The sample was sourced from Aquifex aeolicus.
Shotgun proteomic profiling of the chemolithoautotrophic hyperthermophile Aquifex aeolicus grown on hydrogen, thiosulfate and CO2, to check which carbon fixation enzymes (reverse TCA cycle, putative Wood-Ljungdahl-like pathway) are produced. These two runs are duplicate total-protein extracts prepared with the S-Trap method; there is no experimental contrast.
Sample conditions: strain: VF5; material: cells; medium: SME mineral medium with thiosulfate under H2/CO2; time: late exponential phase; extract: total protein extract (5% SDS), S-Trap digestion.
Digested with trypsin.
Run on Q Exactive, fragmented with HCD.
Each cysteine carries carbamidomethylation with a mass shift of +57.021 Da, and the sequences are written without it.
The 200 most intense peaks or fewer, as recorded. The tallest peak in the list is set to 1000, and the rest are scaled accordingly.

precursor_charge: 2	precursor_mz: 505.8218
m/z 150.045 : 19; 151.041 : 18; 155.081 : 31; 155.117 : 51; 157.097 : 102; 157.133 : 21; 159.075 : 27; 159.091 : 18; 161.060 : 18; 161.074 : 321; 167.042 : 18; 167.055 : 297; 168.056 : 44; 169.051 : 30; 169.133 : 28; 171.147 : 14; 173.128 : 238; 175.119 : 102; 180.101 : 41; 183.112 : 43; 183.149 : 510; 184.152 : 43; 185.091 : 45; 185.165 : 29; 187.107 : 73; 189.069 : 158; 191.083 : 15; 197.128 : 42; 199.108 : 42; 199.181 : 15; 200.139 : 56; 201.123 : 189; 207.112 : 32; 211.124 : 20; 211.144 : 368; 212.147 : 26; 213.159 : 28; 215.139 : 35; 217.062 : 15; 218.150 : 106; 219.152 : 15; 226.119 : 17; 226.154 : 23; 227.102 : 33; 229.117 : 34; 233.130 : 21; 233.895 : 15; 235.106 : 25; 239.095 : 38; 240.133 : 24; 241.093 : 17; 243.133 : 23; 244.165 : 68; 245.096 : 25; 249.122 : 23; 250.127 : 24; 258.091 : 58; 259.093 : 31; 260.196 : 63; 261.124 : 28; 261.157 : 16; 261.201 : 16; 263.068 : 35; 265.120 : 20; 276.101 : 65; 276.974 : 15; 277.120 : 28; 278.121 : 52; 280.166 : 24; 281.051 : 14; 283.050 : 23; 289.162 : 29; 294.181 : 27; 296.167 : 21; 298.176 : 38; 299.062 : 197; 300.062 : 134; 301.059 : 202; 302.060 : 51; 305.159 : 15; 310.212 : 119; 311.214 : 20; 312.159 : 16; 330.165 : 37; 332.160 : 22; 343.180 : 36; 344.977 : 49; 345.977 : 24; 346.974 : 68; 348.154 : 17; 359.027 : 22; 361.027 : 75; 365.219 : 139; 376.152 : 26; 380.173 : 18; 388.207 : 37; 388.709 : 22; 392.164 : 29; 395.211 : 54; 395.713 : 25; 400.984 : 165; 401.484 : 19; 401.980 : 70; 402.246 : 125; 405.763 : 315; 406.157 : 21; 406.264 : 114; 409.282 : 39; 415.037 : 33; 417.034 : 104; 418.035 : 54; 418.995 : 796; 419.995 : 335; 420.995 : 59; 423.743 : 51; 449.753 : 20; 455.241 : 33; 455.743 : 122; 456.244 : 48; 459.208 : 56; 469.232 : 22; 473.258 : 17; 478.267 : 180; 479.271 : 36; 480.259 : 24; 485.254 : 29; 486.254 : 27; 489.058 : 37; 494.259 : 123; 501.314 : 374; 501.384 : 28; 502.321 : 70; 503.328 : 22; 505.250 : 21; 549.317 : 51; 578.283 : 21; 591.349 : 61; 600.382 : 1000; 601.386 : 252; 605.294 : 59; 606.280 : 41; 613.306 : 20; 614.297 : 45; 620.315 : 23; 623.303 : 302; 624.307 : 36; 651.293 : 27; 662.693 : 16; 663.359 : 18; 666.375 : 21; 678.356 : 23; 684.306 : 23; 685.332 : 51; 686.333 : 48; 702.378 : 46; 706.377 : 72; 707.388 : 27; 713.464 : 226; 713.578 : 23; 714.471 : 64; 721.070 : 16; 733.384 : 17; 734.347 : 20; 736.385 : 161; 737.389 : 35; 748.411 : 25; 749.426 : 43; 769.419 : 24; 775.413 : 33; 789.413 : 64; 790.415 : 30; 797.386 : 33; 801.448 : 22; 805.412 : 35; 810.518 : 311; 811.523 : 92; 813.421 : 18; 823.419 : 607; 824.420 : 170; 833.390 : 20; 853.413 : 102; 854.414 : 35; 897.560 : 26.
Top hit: LSPIVVINR
Confidence in the match: 0.99
Modified residues: none | Theoretical neutral mass: 1009.6284 Da | Mass error: +0.6 ppm | Backbone bonds with an ion: 8 of 8 | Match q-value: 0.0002 | From protein: CRISPR associated protein Cas6 C-terminal domain-containing protein (aq_173, O66560) | Location: 128-136 | Peptide ends: one end was not made by the enzyme
Annotation: 173.128: a2, 175.119: y1, 183.112: b2-H2O, 201.123: b2, 280.166: b3-H2O, 289.162: y2, 298.176: b3, 310.212: int(PIV), 311.214: int(PIV) 13C, 402.246: y3, 405.763: y7(2+), 406.264: y7(2+) 13C, 409.282: int(PIVV), 501.314: y4, 502.321: y4 13C, 503.328: y4 13C2, 600.382: y5, 601.386: y5 13C, 713.464: y6, 714.471: y6 13C, 810.518: y7, 811.523: y7 13C, 897.560: y8